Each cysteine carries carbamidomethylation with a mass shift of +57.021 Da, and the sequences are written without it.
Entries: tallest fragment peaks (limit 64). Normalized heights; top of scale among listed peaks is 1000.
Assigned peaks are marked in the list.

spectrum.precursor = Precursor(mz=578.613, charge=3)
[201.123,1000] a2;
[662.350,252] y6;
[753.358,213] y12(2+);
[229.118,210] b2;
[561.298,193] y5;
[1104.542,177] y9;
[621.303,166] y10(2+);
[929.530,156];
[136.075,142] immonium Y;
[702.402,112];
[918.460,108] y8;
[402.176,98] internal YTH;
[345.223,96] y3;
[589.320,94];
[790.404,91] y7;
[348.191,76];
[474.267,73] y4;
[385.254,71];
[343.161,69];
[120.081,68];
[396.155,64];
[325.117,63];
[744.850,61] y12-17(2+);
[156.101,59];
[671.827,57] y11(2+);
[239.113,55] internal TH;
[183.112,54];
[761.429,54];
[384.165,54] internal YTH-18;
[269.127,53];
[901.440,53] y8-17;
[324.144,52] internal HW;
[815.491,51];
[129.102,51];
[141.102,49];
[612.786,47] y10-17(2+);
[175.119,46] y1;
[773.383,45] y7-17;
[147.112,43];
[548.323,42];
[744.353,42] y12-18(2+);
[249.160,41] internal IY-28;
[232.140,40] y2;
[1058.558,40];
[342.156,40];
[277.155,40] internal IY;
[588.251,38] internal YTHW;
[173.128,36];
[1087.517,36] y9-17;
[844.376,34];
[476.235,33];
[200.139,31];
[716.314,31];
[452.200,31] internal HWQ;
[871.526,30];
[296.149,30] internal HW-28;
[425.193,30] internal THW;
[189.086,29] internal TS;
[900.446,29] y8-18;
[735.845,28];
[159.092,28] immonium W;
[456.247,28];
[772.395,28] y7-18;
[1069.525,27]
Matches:
1. DIYTHWQQTSELGR (confident)
Mods: none
Theoretical neutral mass: 1732.8169 Da
Intensity explained: 70%
Bonds covered: 12 of 13
Protein match: Treacle protein (TCOF1, Q13428)
Position in protein: 48-61
Species: Homo sapiens
Neutral mass: 1732.817 Da
Residues whose order the peaks leave open: D1-I2

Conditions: Species sampled: Homo sapiens. Sample details: strain: K562; treatment: none (nuclear proteome); extract: nuclear extract, FASP digest; method: label-free, SAX fractionation; fraction: SAX pH 6. Fragmentation was carried out by HCD.